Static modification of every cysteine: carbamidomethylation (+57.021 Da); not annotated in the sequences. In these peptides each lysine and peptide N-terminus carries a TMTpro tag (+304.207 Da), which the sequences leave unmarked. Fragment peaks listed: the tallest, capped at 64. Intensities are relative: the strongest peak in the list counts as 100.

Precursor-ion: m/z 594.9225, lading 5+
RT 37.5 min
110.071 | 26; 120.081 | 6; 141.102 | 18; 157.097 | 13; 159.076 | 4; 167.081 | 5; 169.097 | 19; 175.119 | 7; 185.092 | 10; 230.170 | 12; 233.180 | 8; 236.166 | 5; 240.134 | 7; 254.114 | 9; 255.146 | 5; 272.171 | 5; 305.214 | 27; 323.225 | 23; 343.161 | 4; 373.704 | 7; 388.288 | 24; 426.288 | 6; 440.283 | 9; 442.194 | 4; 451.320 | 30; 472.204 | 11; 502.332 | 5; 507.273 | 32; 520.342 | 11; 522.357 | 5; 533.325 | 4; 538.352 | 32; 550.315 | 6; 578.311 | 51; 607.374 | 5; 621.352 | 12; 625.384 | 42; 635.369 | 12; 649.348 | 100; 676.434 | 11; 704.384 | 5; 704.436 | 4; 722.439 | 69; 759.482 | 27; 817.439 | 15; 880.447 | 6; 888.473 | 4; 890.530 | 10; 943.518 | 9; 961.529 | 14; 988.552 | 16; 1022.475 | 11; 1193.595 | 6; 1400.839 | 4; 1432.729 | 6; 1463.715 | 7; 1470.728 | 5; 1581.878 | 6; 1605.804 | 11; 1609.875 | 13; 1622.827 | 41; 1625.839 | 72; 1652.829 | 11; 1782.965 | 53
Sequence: SDAAPAASDSKPSSAEPAPSSK
Reliability: firm
Mods: only the fixed ones | Calculated monoisotopic mass: 2969.5763 Da | Precursor error: -0.1 ppm | Intensity explained: 54% | Bond coverage: 11 of 21 | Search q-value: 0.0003 | Protein: Brain abundant, membrane attached signal protein 1 (Basp1, A0ABK0LPS0) | Protein's organism: Rattus norvegicus
Fragment ions:
m/z 141.102: AP-CO internal
m/z 157.097: PS-CO internal
m/z 159.076: AS internal
m/z 167.081: PS-H2O internal
m/z 169.097: AP internal
m/z 185.092: PS internal
m/z 240.134: AAP internal
m/z 305.214: tag ion
m/z 343.161: PSSA internal
m/z 442.194: PAASD internal
m/z 451.320: y(1)
m/z 472.204: PSSAE internal
m/z 507.273: b(2)
m/z 520.342: y(2)-H2O
m/z 538.352: y(2)
m/z 550.315: a(3)
m/z 578.311: b(3)
m/z 607.374: y(3)-H2O
m/z 621.352: a(4)
m/z 625.384: y(3)
m/z 635.369: DSK internal
m/z 649.348: b(4)
m/z 722.439: y(4)
m/z 817.439: b(6)
m/z 888.473: b(7)
m/z 890.530: y(6)
m/z 1581.878: a(11)
m/z 1609.875: b(11)

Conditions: The specimen is from Rattus norvegicus. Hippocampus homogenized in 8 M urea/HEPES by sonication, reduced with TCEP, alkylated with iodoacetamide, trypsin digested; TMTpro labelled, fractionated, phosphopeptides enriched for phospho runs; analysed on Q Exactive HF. The sample: material: hippocampus; time: aged (70 weeks old at start); tmt mix: ethanol gavage and water gavage rats; fraction: 21. Protease used: trypsin. Instrument | Q Exactive HF.